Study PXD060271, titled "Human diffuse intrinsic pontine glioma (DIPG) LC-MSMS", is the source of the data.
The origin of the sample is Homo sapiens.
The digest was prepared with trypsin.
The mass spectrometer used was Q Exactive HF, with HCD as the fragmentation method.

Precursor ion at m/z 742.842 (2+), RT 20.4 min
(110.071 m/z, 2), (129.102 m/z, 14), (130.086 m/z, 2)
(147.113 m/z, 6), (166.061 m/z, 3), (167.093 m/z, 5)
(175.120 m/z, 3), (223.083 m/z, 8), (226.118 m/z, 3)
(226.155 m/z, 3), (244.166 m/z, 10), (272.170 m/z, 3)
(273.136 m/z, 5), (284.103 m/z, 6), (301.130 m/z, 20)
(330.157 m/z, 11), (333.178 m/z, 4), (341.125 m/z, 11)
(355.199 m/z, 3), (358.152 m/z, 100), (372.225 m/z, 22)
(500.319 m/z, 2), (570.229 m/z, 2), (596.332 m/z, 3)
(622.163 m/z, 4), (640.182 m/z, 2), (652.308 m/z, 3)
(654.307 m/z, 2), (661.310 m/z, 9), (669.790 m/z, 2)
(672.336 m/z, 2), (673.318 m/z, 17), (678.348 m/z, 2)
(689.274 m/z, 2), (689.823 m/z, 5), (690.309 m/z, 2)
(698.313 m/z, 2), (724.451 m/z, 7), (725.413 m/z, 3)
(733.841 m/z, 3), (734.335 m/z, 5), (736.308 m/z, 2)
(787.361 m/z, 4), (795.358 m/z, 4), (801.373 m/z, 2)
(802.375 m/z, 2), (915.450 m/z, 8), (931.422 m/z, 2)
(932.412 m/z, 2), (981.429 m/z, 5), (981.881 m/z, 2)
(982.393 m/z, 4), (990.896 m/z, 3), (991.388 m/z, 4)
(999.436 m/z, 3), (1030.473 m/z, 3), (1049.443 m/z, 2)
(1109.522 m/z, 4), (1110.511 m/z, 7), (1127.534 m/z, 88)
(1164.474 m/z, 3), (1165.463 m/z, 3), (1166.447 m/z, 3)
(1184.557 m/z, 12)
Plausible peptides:
- YH[Carbamidomethyl]PDKNPNEGEK: 0.75
- anything else: 0.25
Marked peaks: 110.071 (Imm-H); 129.102 (y1-H2O); 130.086 (y1-NH3); 147.113 (y1); 330.157 (a2); 333.178 (y3); 358.152 (b2); 570.229 (b4); 652.308 (y11-H2O(2+)); 661.310 (y11(2+)); 669.790 (b11(2+)); 673.318 (y6); 698.313 (b5); 733.841 (p-H2O(2+)); 734.335 (p-NH3(2+)); 787.361 (y7); 795.358 (b6-NH3); 915.450 (y8); 1030.473 (y9); 1109.522 (y10-H2O); 1110.511 (y10-NH3); 1127.534 (y10)